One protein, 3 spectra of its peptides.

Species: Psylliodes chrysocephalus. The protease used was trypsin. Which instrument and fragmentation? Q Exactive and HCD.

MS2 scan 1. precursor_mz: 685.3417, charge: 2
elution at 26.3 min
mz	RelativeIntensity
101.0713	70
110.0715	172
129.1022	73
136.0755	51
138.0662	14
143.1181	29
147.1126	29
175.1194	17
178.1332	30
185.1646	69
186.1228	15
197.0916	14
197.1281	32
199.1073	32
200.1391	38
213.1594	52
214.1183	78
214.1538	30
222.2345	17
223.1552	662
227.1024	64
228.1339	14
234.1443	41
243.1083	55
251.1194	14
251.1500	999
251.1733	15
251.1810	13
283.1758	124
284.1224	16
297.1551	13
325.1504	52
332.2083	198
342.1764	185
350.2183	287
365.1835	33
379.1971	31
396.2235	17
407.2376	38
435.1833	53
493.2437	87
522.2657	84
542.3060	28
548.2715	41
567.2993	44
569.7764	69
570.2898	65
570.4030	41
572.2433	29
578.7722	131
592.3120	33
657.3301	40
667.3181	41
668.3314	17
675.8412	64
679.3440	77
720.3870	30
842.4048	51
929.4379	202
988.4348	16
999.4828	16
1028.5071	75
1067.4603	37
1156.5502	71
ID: VNQVSYSVGAMSK
Match probability: 0.99
Matched peaks:
- 147.1126: y1
- 234.1443: y2
- 365.1835: y3
- 493.2437: y5
- 592.3120: y6
- 679.3440: y7
- 842.4048: y8
- 929.4379: y9
- 1028.5071: y10
- 214.1183: b2
- 342.1764: b3
- 129.1022: y1-18
- 569.7764: y11-18(2+)
- 197.0916: b2-17
- 325.1504: b3-17
- 186.1228: a2
- 228.1339: VGA internal
- 101.0713: imm. Q
- 136.0755: imm. Y

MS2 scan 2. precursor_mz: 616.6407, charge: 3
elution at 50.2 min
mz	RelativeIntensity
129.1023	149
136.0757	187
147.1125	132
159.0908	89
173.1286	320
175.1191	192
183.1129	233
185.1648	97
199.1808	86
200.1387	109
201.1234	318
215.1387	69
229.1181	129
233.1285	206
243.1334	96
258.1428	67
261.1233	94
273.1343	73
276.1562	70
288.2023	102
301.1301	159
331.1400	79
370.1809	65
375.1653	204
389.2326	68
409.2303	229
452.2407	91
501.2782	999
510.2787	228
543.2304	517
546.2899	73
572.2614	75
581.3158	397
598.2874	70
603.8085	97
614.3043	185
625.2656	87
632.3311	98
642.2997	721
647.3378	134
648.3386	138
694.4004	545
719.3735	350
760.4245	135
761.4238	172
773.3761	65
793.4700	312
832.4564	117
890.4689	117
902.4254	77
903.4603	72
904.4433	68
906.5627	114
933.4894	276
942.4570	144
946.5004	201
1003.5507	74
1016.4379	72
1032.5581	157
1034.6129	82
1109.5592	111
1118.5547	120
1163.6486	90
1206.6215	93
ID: HYAGNVPYNISGWLEK
Match probability: 0.99
Matched peaks:
- 147.1125: y1
- 276.1562: y2
- 389.2326: y3
- 632.3311: y5
- 719.3735: y6
- 832.4564: y7
- 946.5004: y8
- 1109.5592: y9
- 1206.6215: y10
- 603.8085: y10(2+)
- 301.1301: b2
- 543.2304: b5
- 642.2997: b6
- 370.1809: b7(2+)
- 902.4254: b8
- 129.1023: y1-18
- 258.1428: y2-18
- 546.2899: y9-18(2+)
- 625.2656: b6-17
- 273.1343: a2
- 614.3043: a6
- 331.1400: SGW internal
- 375.1653: PYN internal
- 136.0757: imm. Y
- 159.0908: imm. W

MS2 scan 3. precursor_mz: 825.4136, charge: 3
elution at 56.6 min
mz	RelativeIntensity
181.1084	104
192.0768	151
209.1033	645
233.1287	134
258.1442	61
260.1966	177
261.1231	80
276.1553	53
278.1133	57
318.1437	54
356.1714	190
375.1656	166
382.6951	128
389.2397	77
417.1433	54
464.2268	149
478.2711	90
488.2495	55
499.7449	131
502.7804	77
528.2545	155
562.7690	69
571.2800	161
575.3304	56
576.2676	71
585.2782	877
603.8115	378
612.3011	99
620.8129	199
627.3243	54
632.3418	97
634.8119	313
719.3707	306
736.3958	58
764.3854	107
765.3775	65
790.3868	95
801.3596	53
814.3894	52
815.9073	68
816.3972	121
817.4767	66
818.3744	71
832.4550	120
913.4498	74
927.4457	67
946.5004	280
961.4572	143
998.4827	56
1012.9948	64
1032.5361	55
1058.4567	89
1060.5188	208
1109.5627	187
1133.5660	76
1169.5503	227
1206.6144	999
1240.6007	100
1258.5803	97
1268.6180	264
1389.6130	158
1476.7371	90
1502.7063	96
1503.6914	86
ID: AHFTLGHYAGNVPYNISGWLEK
Match probability: 0.99
Matched peaks:
- 276.1553: y2
- 389.2397: y3
- 632.3418: y5
- 719.3707: y6
- 832.4550: y7
- 946.5004: y8
- 1109.5627: y9
- 1206.6144: y10
- 603.8115: y10(2+)
- 1476.7371: y13
- 1133.5660: y20(2+)
- 209.1033: b2
- 356.1714: b3
- 627.3243: b6
- 764.3854: b7
- 382.6951: b7(2+)
- 927.4457: b8
- 464.2268: b8(2+)
- 998.4827: b9
- 499.7449: b9(2+)
- 528.2545: b10(2+)
- 1169.5503: b11
- 585.2782: b11(2+)
- 1268.6180: b12
- 634.8119: b12(2+)
- 258.1442: y2-18
- 576.2676: b11-18(2+)
- 181.1084: a2
- 233.1287: PY-28 internal
- 261.1231: PY internal
- 278.1133: YN internal
- 375.1656: PYN internal
- 488.2495: PYNI internal

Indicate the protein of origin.
Myosin heavy chain, muscle (PSYICH_LOCUS1747, A0A9P0CBR1).